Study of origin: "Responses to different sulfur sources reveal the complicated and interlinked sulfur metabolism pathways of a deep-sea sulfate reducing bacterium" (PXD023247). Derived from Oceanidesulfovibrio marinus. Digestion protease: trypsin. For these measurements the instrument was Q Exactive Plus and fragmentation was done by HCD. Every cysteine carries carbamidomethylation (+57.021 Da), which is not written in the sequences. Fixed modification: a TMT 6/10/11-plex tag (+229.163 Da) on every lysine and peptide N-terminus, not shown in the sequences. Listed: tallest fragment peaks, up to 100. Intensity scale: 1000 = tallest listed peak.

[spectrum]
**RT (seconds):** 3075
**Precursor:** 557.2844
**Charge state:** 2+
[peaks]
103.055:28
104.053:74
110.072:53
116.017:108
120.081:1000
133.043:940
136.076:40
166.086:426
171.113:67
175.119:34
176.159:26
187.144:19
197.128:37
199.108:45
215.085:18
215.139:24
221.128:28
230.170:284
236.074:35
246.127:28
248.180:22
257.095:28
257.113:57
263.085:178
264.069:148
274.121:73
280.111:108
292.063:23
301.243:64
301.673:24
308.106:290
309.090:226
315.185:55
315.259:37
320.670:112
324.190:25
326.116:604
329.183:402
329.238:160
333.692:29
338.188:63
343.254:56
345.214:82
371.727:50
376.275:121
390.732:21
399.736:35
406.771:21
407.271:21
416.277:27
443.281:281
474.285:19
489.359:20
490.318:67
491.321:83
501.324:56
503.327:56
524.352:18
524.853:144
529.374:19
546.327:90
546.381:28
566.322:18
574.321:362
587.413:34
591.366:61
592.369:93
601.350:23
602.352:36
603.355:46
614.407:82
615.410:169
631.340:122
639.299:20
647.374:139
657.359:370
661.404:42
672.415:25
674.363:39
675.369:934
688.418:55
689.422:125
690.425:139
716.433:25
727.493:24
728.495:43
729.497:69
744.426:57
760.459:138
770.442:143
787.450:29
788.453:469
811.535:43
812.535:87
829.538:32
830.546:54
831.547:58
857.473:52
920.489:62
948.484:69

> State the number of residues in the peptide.
The peptide is 7 residues long.

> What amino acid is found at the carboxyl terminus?
That is phenylalanine (F).

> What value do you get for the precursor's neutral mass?
The m/z less the proton mass (1.00728), all multiplied by 2, is 1112.554 Da.

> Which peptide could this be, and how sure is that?
1. VNMTLCF	99%

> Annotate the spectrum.
imm M (104.05); imm F (120.08); imm C(cam) (133.04); y1 (166.09); int(TL-CO) (187.14); int(TL-H2O) (197.13); int(TL) (215.14); cleaved tag (230.17); int(LC-CO) (246.13); int(LC) (274.12); a1 (301.24); y2-H2O (308.11); y2 (326.12); b1 (329.24); b2 (443.28); a3 (546.33); b3 (574.32); a4 (647.37); b4-H2O (657.36); b4 (675.37); a5 (760.46); b5-H2O (770.44); b5 (788.45); a6 (920.49); b6 (948.48)

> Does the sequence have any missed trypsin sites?
Zero missed sites.

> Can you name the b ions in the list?
b1, b2, b3, b4, b5 and b6.